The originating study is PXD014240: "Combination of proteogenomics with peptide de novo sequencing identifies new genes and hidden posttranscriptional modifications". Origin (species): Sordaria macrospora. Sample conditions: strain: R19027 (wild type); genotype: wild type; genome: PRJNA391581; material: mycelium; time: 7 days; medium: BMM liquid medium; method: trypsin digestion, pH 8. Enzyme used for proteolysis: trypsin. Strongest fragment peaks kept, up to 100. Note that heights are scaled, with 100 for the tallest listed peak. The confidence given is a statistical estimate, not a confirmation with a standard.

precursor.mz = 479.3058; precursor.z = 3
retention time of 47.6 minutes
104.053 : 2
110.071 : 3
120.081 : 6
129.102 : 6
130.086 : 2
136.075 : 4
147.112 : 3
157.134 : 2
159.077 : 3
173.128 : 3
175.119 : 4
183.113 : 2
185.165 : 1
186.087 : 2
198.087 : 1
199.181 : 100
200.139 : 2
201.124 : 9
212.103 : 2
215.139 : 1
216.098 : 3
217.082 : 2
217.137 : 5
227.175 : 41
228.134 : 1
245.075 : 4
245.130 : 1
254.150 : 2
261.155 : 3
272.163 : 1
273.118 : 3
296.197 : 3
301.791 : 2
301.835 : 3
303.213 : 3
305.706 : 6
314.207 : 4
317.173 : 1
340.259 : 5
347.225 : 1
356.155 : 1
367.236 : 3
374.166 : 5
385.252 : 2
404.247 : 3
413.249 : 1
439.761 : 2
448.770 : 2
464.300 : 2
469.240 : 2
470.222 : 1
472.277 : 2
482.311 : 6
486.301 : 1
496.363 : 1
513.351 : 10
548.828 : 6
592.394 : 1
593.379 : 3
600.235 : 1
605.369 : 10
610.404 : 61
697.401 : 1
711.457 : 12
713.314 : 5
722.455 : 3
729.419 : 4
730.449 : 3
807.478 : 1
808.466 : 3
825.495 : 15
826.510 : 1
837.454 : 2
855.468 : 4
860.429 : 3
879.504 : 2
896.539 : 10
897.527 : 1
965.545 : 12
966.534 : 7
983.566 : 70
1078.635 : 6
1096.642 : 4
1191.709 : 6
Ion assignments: y1-H2O = 129.102, y1-NH3 = 130.086, y1 = 147.112, SA internal = 159.077, IS-CO internal = 173.128, IS-H2O internal = 183.113, AN internal = 186.087, NT-H2O internal = 198.087, a2 = 199.181, y3-NH3²⁺ = 200.139, IS internal = 201.124, NT internal = 216.098, b2 = 227.175, ISA-H2O internal = 254.150, ISA internal = 272.163, SAN internal = 273.118, LIS-H2O internal = 296.197, y2 = 303.213, y5²⁺ = 305.706, LIS internal = 314.207, b3 = 340.259, y6-H2O²⁺ = 347.225, SANT internal = 374.166, y7-H2O²⁺ = 404.247, y7²⁺ = 413.249, y8-H2O²⁺ = 439.761, y8²⁺ = 448.770, PPLR internal = 464.300, y4 = 513.351, y10²⁺ = 548.828, y5-NH3 = 593.379, y11²⁺ = 605.369, y5 = 610.404, y6 = 711.457, y7-H2O = 807.478, y7-NH3 = 808.466, y7 = 825.495, b8 = 826.510, y8-NH3 = 879.504, y8 = 896.539, y9-H2O = 965.545, y9-NH3 = 966.534, y9 = 983.566, y10-H2O = 1078.635, y10 = 1096.642, y11-H2O = 1191.709
Assignment: LILISANTPPLRK (confidence 0.99)
Modifications: none
Molecular formula: C66H118N18O17
Precursor mass error: +2.3 ppm
Organism: Sordaria macrospora